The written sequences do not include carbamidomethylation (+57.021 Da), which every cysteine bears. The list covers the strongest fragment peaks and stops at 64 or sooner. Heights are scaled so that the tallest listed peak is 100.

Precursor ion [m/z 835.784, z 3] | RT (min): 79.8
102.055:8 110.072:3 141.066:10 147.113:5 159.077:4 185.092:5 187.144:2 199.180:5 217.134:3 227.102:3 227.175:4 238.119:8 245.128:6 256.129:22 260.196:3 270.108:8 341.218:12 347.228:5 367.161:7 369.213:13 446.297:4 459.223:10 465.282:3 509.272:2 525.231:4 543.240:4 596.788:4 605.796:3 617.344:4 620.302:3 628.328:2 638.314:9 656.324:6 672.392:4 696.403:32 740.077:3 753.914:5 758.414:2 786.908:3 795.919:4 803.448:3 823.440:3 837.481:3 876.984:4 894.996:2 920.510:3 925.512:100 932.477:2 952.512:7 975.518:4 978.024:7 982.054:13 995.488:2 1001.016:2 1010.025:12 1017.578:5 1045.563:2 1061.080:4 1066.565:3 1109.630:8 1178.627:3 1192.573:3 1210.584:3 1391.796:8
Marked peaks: 102.055 is Imm-E, 141.066 is b2-H2O, 147.113 is y1, 159.077 is b2, 185.092 is PS internal, 217.134 is PF-CO internal, 227.102 is EP internal, 238.119 is PSA-H2O internal, 245.128 is PF internal, 256.129 is PSA internal, 260.196 is y2, 270.108 is b3-H2O, 347.228 is y3, 367.161 is b4-H2O, 369.213 is PSAL internal, 446.297 is y4, 459.223 is PFVD internal, 525.231 is b6-H2O, 543.240 is b6, 628.328 is a7, 638.314 is b7-H2O, 656.324 is b7, 672.392 is y6, 696.403 is y13(2+), 740.077 is y21(3+), 753.914 is y14(2+), 803.448 is y15(2+), 876.984 is y16(2+), 925.512 is y17(2+), 982.054 is y18(2+), 1017.578 is y19(2+), 1061.080 is y20(2+), 1391.796 is y13
Match: GTEPSALPFVDPNARPLAPEVSIK
Reliability: 0.99
Close rivals: none found
Modified residues: none | Elemental formula: C113H181N29O35 | Monoisotopic mass: 2504.3275 Da | Explained intensity: 72% | Backbone bonds with an ion: 15 of 23 | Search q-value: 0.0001 | Source protein: Multifunctional protein CAD (Cad, B2RQC6) | Protein's organism: Mus musculus | Observed mass: 2504.330 Da | Residues whose order the peaks leave open: G1-T2, P12-A18, P19-E20

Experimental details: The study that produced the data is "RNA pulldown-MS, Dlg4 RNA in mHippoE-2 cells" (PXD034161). Biological source: Mus musculus. The study seeks RNA-binding proteins that prefer m6A-modified RNA, using a biotinylated RNA bait from a known m6A site in the Dlg4 (PSD-95) mRNA 3'-UTR. Lysates of a mouse hippocampal cell line were pulled down with m6A-RNA, unmodified A-RNA or no RNA, and the eluates were compared by proteomics. Sample conditions: strain: mHippoE-2; material: hippocampal cell line lysate; extract: RNA pulldown, streptavidin-agarose, biotin elution. Cleaved with trypsin. Measurements were performed with Q Exactive HF as the instrument.